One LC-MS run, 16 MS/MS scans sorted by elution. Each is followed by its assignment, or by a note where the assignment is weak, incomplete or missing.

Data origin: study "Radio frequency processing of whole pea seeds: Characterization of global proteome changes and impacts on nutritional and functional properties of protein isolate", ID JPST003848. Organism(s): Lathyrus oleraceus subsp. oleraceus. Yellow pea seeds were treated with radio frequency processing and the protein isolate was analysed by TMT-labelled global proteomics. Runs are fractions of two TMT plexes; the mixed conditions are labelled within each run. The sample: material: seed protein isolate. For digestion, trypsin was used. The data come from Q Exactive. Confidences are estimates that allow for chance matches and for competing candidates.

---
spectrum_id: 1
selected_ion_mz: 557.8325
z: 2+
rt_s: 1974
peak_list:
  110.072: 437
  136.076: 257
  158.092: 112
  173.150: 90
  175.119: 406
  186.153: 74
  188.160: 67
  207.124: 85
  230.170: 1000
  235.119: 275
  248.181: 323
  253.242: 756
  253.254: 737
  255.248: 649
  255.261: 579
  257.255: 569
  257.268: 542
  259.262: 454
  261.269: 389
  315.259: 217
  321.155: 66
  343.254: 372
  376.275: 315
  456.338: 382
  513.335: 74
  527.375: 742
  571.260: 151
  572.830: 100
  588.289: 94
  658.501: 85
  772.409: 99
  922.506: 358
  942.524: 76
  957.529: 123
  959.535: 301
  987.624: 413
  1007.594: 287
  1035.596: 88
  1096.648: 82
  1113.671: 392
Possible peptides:
1. (tmt)-LLAPH(ox)YR (speculative, 20%)
2. (tmt)-LLAP(ox)HYR (speculative, 15%)
3. anything else (fair, 65%)
The site of the modification is ambiguous.
Assigned peaks, assuming the first: intact tag (230.170), b3+ (527.375), imm(H) (110.072), y1+ (175.119), b2+ (456.338), b1+ (343.254), imm(Y) (136.076), a1+ (315.259), y4-NH3+ (571.260), y1-NH3+ (158.092), y6+ (772.409), y4+ (588.289), y2-NH3+ (321.155)

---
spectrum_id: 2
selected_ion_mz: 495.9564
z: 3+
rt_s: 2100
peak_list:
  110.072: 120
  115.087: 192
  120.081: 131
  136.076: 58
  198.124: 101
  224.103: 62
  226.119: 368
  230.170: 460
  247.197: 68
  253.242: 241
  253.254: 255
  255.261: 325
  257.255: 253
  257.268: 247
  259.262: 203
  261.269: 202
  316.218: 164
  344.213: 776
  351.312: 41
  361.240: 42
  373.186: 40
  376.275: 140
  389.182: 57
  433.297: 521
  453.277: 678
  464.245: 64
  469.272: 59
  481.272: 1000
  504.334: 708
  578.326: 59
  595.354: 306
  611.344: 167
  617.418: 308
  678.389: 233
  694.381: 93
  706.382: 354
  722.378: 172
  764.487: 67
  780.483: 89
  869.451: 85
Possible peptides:
1. (tmt)-NHP(ox)QFLAGK(tmt) (tentative, 55%)
2. anything else (tentative, 45%)
Assigned peaks: b2+ (481.272), b1+ (344.213), y3+ (504.334), a2+ (453.277), y2+ (433.297), intact tag (230.170), y4+ (617.418), b4+ (722.378), a1+ (316.218), y1+ (376.275), imm(F) (120.081), imm(H) (110.072), a4+ (694.381), b5+ (869.451), y5+ (764.487), b2-NH3+ (464.245), internal P(ox)QF (389.182)

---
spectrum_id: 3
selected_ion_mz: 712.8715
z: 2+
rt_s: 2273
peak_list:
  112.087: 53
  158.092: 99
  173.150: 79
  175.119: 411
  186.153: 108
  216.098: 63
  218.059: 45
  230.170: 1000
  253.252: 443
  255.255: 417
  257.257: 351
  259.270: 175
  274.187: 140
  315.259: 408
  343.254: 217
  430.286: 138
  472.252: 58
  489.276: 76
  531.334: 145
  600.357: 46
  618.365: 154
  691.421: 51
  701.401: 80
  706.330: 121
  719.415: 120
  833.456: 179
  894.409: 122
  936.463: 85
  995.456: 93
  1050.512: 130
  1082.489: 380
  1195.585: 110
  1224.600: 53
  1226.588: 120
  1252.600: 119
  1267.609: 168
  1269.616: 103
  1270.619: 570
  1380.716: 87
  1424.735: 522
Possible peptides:
1. [+229.1629]-ISTSTNCNTVR (good, 90%)
Assigned peaks: intact tag (230.170), prec+ (1424.735), y1+ (175.119), a1+ (315.259), y10+ (1082.489), b1+ (343.254), b6+ (833.456), b4+ (618.365), b3+ (531.334), y2+ (274.187), b2+ (430.286), b8+ (1050.512), y8+ (894.409), y6+ (706.330), b5+ (719.415), y1-NH3+ (158.092), y9+ (995.456), b7+ (936.463), b5-H2O+ (701.401), y4+ (489.276), internal TN (216.098), y4-NH3+ (472.252), imm(R-NH3) (112.087), a5+ (691.421), b4-H2O+ (600.357), internal NC (218.059)

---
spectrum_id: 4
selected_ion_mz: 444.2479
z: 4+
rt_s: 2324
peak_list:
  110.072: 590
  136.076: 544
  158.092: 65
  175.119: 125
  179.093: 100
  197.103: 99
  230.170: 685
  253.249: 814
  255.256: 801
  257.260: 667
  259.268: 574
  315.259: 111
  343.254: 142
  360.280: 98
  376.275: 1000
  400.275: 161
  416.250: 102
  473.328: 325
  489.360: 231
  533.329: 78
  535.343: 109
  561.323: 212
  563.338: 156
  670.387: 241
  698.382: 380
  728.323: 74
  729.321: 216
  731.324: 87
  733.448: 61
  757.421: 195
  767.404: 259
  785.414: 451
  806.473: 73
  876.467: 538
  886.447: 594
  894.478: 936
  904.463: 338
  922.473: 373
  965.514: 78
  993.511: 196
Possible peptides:
1. (tmt)-LW(diox)HSHAYEIK(tmt) (good, 90%)
Protein: Oil body-associated protein 2A (KIW84_015179, A0A9D5BQ22) | Residues: 116-125
Assigned peaks: y1+ (376.275), a5+ (894.478), intact tag (230.170), imm(H) (110.072), imm(Y) (136.076), b4+ (785.414), b3+ (698.382), b5+ (922.473), b5-H2O+ (904.463), b4-H2O+ (767.404), a3+ (670.387), y2+ (489.360), b2+ (561.323), b6+ (993.511), a4+ (757.421), b1+ (343.254), a1+ (315.259), a6+ (965.514), a2+ (533.329)

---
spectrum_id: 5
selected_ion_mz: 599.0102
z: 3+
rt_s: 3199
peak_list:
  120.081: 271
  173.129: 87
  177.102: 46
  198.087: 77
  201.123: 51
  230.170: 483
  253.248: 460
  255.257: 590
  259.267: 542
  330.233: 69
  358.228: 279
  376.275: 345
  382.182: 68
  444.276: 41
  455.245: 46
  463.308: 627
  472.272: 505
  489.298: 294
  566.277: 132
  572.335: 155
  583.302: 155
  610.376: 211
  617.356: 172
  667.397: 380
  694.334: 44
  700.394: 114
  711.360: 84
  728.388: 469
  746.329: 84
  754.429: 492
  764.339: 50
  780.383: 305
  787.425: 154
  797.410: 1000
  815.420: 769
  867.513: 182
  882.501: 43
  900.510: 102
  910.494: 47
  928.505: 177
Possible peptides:
1. (tmt)-QNQQSILSGFSK(tmt) (firm, 99%)
Assigned peaks: b5-H2O+ (797.410), b5+ (815.420), y2+ (463.308), b2+ (472.272), y5+ (754.429), intact tag (230.170), b4+ (728.388), y4+ (667.397), y1+ (376.275), b1+ (358.228), imm(F) (120.081), y3+ (610.376), y6+ (867.513), b6+ (928.505), b3-NH3+ (583.302), a3+ (572.335), a5+ (787.425), a4+ (700.394), a6+ (900.510), internal SI-CO (173.129), b4-NH3+ (711.360), a1+ (330.233), internal SI (201.123), b6-H2O+ (910.494), b2-NH3+ (455.245), a2+ (444.276)

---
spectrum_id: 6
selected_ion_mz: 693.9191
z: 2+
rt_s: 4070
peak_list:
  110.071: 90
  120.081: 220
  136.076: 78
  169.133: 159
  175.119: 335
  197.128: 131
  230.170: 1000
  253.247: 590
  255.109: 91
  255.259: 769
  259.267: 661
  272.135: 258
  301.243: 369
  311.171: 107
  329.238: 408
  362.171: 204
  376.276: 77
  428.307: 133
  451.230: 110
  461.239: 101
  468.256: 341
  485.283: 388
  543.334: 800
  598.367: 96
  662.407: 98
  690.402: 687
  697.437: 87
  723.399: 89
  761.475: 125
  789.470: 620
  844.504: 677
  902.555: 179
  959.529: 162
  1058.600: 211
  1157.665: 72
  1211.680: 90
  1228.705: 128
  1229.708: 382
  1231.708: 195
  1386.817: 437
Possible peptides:
1. (tmt)-VVDFVIPVNR (firm, 99%)
Assigned peaks: intact tag (230.170), b3+ (543.334), b4+ (690.402), y7+ (844.504), b5+ (789.470), b1+ (329.238), y4+ (485.283), a1+ (301.243), y4-NH3+ (468.256), y1+ (175.119), y2-NH3+ (272.135), imm(F) (120.081), y9+ (1058.600), internal VDF (362.171), b6+ (902.555), y8+ (959.529), internal PV-CO (169.133), b2+ (428.307), internal PV (197.128), a5+ (761.475), internal PVN (311.171), internal VDFV (461.239), a4+ (662.407), y5+ (598.367), y6+ (697.437)

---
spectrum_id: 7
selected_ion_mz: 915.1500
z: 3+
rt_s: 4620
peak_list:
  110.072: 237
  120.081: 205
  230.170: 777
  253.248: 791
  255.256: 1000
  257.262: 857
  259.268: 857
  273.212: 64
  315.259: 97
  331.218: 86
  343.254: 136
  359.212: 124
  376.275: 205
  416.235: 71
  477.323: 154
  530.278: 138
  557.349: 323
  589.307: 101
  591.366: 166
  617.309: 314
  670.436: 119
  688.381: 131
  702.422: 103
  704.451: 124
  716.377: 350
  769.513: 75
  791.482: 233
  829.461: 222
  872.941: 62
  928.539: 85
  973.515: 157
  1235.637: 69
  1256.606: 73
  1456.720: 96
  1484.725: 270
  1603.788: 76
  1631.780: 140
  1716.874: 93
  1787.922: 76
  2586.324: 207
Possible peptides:
1. (tmt)-EGNSVLSGFNVEFLAHSLNTK(tmt) with a sodium ion in place of a proton (+21.982 Da); the site is not settled (good, 90%)
Assigned peaks: intact tag (230.170), b5+ (716.377), b4+ (617.309), b12+ (1484.725), imm(H) (110.072), y5+ (791.482), b6+ (829.461), y1+ (376.275), imm(F) (120.081), y3+ (591.366), b8+ (973.515), y2+ (477.323), b13+ (1631.780), b3+ (530.278), a5+ (688.381), y4+ (704.451), b1+ (359.212), a12+ (1456.720), a1+ (331.218), y6+ (928.539), a13+ (1603.788), b2+ (416.235)

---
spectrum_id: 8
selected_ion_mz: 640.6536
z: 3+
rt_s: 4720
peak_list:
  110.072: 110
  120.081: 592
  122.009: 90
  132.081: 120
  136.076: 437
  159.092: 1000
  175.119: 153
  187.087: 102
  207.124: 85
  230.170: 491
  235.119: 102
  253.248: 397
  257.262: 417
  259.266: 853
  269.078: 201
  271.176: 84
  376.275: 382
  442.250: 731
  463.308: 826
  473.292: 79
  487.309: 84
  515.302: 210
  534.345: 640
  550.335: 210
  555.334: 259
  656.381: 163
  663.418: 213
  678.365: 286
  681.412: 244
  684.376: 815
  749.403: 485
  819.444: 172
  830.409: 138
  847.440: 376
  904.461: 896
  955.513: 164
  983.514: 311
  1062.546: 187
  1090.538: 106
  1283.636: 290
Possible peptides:
1. [+229.1629]-PDIEYGWC[+45.9877]FASK[+229.1629] (good, 90%)
Assigned peaks: imm(W) (159.092), b6+ (904.461), y2+ (463.308), b4+ (684.376), b2+ (442.250), y3+ (534.345), imm(F) (120.081), intact tag (230.170), imm(Y) (136.076), y1+ (376.275), b5+ (847.440), b3+ (555.334), y4+ (681.412), a7+ (1062.546), a5+ (819.444), a4+ (656.381), y5+ (830.409), b7+ (1090.538)

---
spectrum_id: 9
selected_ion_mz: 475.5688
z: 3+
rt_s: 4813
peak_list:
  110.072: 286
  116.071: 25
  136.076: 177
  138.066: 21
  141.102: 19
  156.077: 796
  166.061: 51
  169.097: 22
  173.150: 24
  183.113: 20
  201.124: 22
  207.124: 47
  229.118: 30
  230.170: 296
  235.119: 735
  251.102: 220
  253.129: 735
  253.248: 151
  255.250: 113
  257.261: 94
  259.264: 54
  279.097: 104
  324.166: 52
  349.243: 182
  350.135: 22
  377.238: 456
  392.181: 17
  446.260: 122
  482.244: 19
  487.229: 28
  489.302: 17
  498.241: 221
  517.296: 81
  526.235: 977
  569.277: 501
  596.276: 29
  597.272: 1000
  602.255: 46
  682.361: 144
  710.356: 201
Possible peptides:
1. [+229.1629]-FC[+45.9877]ALIDYAPH (good, 90%)
Assigned peaks: b3+ (597.272), b2+ (526.235), y1+ (156.077), y2+ (253.129), y2-H2O+ (235.119), a3+ (569.277), b1+ (377.238), intact tag (230.170), imm(H) (110.072), a2+ (498.241), internal DY-CO (251.102), b4+ (710.356), a1+ (349.243), imm(Y) (136.076), a4+ (682.361), internal DY (279.097), y3+ (324.166), y5+ (602.255), internal ID (229.118), y4+ (487.229), internal DYA (350.135), internal AP (169.097), internal ID-CO (201.124), y1-H2O+ (138.066), internal AP-CO (141.102), internal IDY (392.181)

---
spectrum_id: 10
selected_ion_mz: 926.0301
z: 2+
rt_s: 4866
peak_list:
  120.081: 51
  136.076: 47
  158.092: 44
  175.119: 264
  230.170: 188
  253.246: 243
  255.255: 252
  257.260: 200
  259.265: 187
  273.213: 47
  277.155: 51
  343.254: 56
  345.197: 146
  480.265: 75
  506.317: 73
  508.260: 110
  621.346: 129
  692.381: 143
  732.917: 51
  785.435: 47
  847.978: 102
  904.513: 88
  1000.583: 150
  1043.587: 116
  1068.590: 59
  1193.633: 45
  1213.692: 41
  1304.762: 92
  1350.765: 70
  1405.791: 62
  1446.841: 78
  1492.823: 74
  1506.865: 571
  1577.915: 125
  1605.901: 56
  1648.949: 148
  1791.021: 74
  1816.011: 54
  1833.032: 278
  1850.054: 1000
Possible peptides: no peptide assigned

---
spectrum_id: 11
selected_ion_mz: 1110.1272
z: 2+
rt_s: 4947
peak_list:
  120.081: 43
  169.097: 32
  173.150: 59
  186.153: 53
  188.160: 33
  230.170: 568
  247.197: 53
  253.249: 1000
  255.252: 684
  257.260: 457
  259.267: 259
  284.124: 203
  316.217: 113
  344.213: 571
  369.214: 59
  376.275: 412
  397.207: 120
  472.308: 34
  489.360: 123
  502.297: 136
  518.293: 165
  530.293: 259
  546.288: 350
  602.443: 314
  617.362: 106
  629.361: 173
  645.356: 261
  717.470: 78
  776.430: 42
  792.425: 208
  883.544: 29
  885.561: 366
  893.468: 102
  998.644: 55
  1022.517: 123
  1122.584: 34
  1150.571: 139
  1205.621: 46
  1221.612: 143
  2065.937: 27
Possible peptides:
1. (tmt)-NW(ox)VFTEQALPADLIK(tmt) (fair, 70%)
2. anything else (speculative, 30%)
Assigned peaks: b1+ (344.213), intact tag (230.170), y1+ (376.275), y6+ (885.561), b2+ (546.288), y3+ (602.443), b3+ (645.356), b4+ (792.425), internal PAD (284.124), a2+ (518.293), b8+ (1221.612), b7+ (1150.571), y2+ (489.360), b6+ (1022.517), internal LPAD (397.207), a1+ (316.217), a3+ (617.362), b5+ (893.468), y4+ (717.470), y7+ (998.644), imm(F) (120.081), a7+ (1122.584), internal PA (169.097)

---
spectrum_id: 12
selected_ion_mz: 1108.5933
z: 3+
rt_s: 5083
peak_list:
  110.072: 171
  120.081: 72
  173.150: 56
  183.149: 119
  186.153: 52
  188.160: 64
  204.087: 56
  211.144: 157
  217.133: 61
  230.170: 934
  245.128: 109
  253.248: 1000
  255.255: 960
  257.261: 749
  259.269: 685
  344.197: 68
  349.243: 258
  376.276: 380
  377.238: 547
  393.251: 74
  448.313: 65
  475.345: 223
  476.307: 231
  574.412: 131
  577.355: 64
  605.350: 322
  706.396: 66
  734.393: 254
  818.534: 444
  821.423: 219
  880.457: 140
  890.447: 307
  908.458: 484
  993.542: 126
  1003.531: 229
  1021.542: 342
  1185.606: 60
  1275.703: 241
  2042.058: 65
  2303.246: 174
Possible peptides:
1. (tmt)-FVEESSIPLVTIFNNEPSNHPFVVK(tmt) + a sodium ion in place of a proton (+21.982 Da) (site open) (good, 90%)
Protein: Protein disulfide-isomerase (KIW84_052612, A0A9D4WP68) | Residues: 238-262
Assigned peaks: intact tag (230.170), b1+ (377.238), b6+ (908.458), y5+ (818.534), y1+ (376.276), b7+ (1021.542), b3+ (605.350), y13++ (890.447), a1+ (349.243), b4+ (734.393), b2+ (476.307), b7-H2O+ (1003.531), y2+ (475.345), b5+ (821.423), y18+ (2303.246), imm(H) (110.072), internal IP (211.144), a6+ (880.457), y3+ (574.412), a7+ (993.542), internal IP-CO (183.149), internal PF (245.128), imm(F) (120.081), internal PFV (344.197), a4+ (706.396), a2+ (448.313), a3+ (577.355), internal PF-CO (217.133)

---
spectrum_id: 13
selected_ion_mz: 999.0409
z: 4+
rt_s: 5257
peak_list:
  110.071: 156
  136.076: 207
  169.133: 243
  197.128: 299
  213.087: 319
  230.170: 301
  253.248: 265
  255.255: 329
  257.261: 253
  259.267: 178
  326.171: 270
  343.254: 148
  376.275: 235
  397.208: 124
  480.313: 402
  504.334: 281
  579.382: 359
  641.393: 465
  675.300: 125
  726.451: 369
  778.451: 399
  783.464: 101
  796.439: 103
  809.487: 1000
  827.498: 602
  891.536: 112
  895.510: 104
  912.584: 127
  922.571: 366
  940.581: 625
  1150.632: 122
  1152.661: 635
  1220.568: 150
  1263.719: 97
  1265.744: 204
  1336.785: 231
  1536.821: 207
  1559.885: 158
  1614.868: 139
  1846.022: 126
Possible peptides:
1. (tmt)-LHVFTLPDLAYDYGALEPVISGEIMQIHHQK(tmt) (firm, 99%)
Assigned peaks: b5-H2O+ (809.487), b8+ (1152.661), b6+ (940.581), b5+ (827.498), y3+ (641.393), b2+ (480.313), y4+ (778.451), b4+ (726.451), b6-H2O+ (922.571), b3+ (579.382), internal PD (213.087), intact tag (230.170), internal PV (197.128), y2+ (504.334), internal LPD (326.171), internal PV-CO (169.133), y1+ (376.275), b10+ (1336.785), y11+ (1536.821), imm(Y) (136.076), b9+ (1265.744), imm(H) (110.071), b1+ (343.254), b12+ (1614.868), a6+ (912.584), y14+ (1846.022), internal PDLAYD (675.300), internal PDLA (397.208), y7+ (1150.632), y5+ (891.536), y8+ (1263.719)

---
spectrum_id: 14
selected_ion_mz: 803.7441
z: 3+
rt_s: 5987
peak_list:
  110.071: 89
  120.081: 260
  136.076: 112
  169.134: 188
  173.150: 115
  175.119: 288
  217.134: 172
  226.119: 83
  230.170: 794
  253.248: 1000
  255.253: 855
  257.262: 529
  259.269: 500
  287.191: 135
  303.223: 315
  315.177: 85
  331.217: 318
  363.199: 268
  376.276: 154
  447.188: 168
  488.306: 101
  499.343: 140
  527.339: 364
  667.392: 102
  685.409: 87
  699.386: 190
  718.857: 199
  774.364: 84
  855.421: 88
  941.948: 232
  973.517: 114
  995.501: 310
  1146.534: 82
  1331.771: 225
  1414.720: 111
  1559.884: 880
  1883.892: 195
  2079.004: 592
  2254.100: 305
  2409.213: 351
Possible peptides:
1. (tmt)-TPVPFSDVIEAFSYLETSR with a sodium ion in place of a proton (+21.982 Da) (unlocalised) (tentative, 40%)
2. anything else (tentative, 60%)
Assigned peaks: intact tag (230.170), y18+ (2079.004), b3+ (527.339), prec+ (2409.213), b1+ (331.217), a1+ (303.223), b7+ (995.501), y1+ (175.119), y3+ (363.199), imm(F) (120.081), y16++ (941.948), a3+ (499.343), imm(Y) (136.076), y12+ (1414.720), y7+ (855.421)

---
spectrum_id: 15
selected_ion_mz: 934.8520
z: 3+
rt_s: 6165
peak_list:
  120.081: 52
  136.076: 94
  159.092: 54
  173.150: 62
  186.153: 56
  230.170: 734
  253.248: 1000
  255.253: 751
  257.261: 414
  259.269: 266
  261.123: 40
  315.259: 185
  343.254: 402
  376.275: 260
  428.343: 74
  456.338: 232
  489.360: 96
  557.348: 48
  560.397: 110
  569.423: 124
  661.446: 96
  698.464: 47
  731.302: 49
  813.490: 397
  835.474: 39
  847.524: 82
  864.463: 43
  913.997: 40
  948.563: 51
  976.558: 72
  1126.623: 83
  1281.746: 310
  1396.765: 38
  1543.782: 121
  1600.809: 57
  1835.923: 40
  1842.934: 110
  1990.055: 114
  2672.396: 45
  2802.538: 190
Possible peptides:
1. (tmt)-LLIEDYPYAVDGLEIWTAIK(tmt) + a sodium ion in place of a proton (+21.982 Da) (site open) (good, 90%)
Assigned peaks: intact tag (230.170), b1+ (343.254), b5+ (813.490), y1+ (376.275), b2+ (456.338), prec+ (2802.538), a1+ (315.259), b3+ (569.423), b11+ (1543.782), y15+ (1990.055), y3+ (560.397), b14+ (1842.934), y4+ (661.446), y2+ (489.360), imm(Y) (136.076), y5+ (847.524), a2+ (428.343), b6+ (976.558), b12+ (1600.809), imm(W) (159.092), a6+ (948.563), b4+ (698.464), y14++ (913.997), y10+ (1396.765)

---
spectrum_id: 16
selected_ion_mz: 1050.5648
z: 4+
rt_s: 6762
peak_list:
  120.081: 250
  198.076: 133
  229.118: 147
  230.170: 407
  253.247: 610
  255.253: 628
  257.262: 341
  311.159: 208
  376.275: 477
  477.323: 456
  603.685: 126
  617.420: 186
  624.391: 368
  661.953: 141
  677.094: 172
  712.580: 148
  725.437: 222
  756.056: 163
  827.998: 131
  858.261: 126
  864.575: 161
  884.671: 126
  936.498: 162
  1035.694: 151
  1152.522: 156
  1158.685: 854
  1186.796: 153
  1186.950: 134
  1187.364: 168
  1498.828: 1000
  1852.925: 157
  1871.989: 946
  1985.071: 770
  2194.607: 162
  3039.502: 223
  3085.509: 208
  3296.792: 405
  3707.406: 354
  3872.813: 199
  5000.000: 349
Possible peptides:
1. (tmt)-TGTGPASK(tmt)PNEPFELFADVDASVLDELLTTFTK(tmt) isolated at M+1 (good, 90%)
Protein: CAF17 C-terminal domain-containing protein (KIW84_053308, A0A9D4WSW5) | Residues: 115-147
Assigned peaks: b11+ (1498.828), b14+ (1871.989), b8+ (1158.685), b15+ (1985.071), y1+ (376.275), y2+ (477.323), intact tag (230.170), y3+ (624.391), imm(F) (120.081), y4+ (725.437), b14++ (936.498), internal LD (229.118)